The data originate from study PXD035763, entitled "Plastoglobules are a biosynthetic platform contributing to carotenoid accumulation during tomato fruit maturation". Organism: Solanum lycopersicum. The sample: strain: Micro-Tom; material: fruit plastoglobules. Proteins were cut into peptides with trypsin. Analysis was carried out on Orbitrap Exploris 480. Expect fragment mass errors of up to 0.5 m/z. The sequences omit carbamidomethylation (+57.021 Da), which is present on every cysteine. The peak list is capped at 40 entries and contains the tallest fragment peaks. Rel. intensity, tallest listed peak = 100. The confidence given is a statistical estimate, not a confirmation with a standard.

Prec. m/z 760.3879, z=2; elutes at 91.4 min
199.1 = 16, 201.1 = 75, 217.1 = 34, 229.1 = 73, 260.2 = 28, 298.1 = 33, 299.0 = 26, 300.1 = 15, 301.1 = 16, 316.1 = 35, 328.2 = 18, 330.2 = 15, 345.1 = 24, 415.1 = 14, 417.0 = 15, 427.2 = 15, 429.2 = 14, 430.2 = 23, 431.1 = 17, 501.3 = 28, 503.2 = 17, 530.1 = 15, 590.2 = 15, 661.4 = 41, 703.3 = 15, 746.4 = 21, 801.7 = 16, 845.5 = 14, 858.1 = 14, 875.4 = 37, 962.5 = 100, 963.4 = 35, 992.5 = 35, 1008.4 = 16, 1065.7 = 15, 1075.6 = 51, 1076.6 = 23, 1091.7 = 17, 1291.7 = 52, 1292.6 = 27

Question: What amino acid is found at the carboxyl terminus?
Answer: That is lysine (K).

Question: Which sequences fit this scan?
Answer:
  VESELSDVCAGILK - almost certain

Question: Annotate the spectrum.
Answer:
a2 201.1
b2 229.1
y2 260.2
b3-H2O 298.1
b3 316.1
b4-H2O 427.2
y4 430.2
y5 501.3
y6 661.4
y8 875.4
y9 962.5
y9 iso1 963.4
y10 1075.6
y10 iso1 1076.6
y12 1291.7
y12 iso1 1292.6

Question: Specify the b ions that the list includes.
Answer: b2 and b3.